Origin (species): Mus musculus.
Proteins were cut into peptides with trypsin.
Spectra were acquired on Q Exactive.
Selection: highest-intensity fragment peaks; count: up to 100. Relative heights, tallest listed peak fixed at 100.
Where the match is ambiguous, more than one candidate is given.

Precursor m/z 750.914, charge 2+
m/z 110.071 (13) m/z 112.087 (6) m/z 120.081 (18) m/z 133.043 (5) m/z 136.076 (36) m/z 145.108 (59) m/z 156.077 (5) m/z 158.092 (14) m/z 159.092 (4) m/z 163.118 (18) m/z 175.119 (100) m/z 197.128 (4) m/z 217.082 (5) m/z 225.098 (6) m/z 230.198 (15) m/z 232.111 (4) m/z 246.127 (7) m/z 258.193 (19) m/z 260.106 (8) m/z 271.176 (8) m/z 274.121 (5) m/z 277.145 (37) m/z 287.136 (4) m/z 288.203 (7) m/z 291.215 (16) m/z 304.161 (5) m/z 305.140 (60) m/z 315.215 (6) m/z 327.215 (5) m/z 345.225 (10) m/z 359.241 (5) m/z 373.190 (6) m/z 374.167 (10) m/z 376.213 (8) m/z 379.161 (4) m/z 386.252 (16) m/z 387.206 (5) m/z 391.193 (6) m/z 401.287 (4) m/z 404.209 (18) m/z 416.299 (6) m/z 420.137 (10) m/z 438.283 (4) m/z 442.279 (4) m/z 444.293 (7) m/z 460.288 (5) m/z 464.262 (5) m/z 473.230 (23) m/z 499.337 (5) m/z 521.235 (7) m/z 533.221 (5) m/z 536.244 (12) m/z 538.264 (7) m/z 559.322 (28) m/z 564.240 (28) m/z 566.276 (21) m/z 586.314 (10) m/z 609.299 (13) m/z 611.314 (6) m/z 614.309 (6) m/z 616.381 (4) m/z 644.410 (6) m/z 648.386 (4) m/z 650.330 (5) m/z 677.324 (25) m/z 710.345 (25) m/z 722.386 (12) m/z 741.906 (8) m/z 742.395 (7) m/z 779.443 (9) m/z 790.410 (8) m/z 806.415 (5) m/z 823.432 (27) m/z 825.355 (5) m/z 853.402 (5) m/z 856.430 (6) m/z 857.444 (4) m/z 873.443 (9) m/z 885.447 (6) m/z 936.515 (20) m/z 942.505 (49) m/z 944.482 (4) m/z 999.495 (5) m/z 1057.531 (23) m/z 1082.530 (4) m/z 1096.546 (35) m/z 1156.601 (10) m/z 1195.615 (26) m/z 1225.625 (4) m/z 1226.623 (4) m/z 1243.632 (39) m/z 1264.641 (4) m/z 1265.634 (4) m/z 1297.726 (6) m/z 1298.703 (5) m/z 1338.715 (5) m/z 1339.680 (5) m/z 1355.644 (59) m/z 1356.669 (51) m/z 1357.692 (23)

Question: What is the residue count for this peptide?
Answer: 11 residues in total.

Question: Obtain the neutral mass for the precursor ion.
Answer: The value is 1499.813 Da, the product of (m/z − 1.00728) and 2.

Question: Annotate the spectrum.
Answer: 112.087: imm(R-NH3) | 136.076: imm(Y) | 145.108: tag ion | 158.092: y1-NH3 | 175.119: y1 | 230.198: a1 | 258.193: b1 | 271.176: y2-NH3 | 288.203: y2 | 327.215: b2-H2O | 345.225: b2 | 379.161: int YNT | 401.287: y3 | 416.299: a3 | 444.293: b3 | 559.322: b4 | 616.381: y5 | 722.386: b5 | 741.906: parent-H2O²⁺ | 742.395: parent-NH3²⁺ | 779.443: y6 | 885.447: b6 | 942.505: y7 | 999.495: b7 | 1057.531: y8 | 1082.530: b8-H2O | 1156.601: y9 | 1195.615: b9-H2O | 1225.625: y10-H2O | 1226.623: y10-H2O 13C | 1243.632: y10

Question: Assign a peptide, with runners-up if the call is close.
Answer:
#1 (itraq4)-LSVDYYNTLLR (confidence 99%)

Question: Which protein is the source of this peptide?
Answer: Dynein axonemal heavy chain 3 (Dnah3, Q8BW94), residues 2602 to 2612.